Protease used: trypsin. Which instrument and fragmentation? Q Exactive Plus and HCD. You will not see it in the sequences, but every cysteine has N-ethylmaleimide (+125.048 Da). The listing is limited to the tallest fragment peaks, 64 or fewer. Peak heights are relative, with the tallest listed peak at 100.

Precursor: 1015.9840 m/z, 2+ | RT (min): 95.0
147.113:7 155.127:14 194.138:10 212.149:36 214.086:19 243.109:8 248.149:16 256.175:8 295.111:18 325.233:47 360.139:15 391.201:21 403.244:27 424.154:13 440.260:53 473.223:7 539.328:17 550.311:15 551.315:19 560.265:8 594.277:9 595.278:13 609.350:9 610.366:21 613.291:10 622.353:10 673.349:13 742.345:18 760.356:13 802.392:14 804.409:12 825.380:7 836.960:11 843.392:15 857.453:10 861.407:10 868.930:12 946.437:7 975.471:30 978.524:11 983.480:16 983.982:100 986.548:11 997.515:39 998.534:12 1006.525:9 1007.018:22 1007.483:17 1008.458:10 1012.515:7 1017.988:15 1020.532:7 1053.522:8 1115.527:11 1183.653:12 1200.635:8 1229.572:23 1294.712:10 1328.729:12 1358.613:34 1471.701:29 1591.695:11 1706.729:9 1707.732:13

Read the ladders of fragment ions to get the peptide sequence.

For the precursor at m/z 1015.9840 in charge state 2+, the neutral mass is 2029.953 Da.

Beginning at water plus a proton (19.018), read the y ions from the C-terminus:
y1 155.127: +136.109 = K(+8.01)
y2 212.149: +57.022 = G
y3 325.233: +113.084 = L/I
y4 440.260: +115.027 = D
y5 539.328: +99.068 = V
y6 610.366: +71.038 = A
y ion 1115.527: +505.161 = an unresolved gap
y ion 1229.572: +114.045 = N
y ion 1358.613: +129.041 = E
y ion 1471.701: +113.088 = L/I
Remainder from the last y ion to MH+: 559.26 = an unresolved gap

We read the b series from the N-terminus, starting from a proton (1.007):
b2 295.111: +294.104 = a gap, perhaps F + M(+15.99), or M + Y
b3 424.154: +129.043 = E
b4 560.265: +136.111 = K(+8.01)
b5 673.349: +113.084 = L/I
b6 802.392: +129.043 = E
b ion 1591.695: +789.303 = an unresolved gap
b ion 1706.729: +115.034 = D
From the last b ion to the whole peptide (MH+ - H2O): 306.22 = an unresolved gap

Sequence with mass gaps: [294.104 Da]EK(+8.01)LEN[505.161 Da]AVDLGK(+8.01). Each L may be isoleucine.

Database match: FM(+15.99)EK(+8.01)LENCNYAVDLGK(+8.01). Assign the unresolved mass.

294.104 Da is FM(+15.99), whose residues add up to 294.104.
505.161 Da is C(+125.05)NY, whose residues add up to 505.163.
Its calculated mass is 2029.946 Da, and the precursor gives 2029.953.

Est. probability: 0.99
Marked peaks: 983.982 is precursor-CH4SO++; 440.260 is y4; 325.233 is y3; 212.149 is y2; 1358.613 is y11; 1471.701 is y12; 1229.572 is y10; 610.366 is y6; 295.111 is b2; 539.328 is y5; 802.392 is b6; 155.127 is y1; 673.349 is b5; 424.154 is b3; 1707.732 is b13 isotope; 868.930 is y14++; 804.409 is y13++; 1115.527 is y9; 1591.695 is b12; 194.138 is y2-H2O; 1706.729 is b13; 609.350 is b5-CH4SO; 560.265 is b4